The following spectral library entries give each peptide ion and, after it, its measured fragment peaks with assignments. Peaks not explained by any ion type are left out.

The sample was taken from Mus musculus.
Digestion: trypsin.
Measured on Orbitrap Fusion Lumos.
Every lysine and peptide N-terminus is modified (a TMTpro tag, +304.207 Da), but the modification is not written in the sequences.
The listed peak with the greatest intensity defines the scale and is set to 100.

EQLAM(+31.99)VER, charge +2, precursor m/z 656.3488
<peaks>
  m/z=112.087 rel=9 assignment=Imm-R-NH3
  m/z=158.092 rel=10 assignment=y(1)-NH3
  m/z=175.119 rel=100 assignment=y(1)
  m/z=287.135 rel=13 assignment=y(2)-NH3
  m/z=305.214 rel=31 assignment=tag ion
  m/z=403.230 rel=11 assignment=y(3)
  m/z=434.257 rel=21 assignment=b(1)
  m/z=562.314 rel=36 assignment=b(2)
  m/z=637.298 rel=16 assignment=y(5)
  m/z=647.403 rel=10 assignment=a(3)
  m/z=675.397 rel=35 assignment=b(3)
  m/z=746.435 rel=38 assignment=b(4)
  m/z=750.377 rel=15 assignment=y(6)
  m/z=878.436 rel=53 assignment=y(7)
  m/z=909.465 rel=47 assignment=b(5)
  m/z=1008.536 rel=21 assignment=b(6)
</peaks>
ID confidence: probable

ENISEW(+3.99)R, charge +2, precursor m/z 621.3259
<peaks>
  m/z=158.092 rel=13 assignment=y(1)-NH3
  m/z=175.119 rel=77 assignment=y(1)
  m/z=305.214 rel=19 assignment=tag ion
  m/z=348.167 rel=19 assignment=y(2)-NH3
  m/z=365.193 rel=100 assignment=y(2)
  m/z=434.257 rel=22 assignment=b(1)
  m/z=548.300 rel=43 assignment=b(2)
  m/z=564.243 rel=10 assignment=y(4)-NH3
  m/z=581.267 rel=11 assignment=y(4)
  m/z=633.388 rel=23 assignment=a(3)
  m/z=661.383 rel=34 assignment=b(3)
  m/z=730.400 rel=7 assignment=b(4)-H2O
  m/z=748.416 rel=25 assignment=b(4)
  m/z=791.373 rel=8 assignment=y(6)-NH3
  m/z=808.393 rel=42 assignment=y(6)
  m/z=859.452 rel=10 assignment=b(5)-H2O
  m/z=877.457 rel=30 assignment=b(5)
</peaks>
ID confidence: probable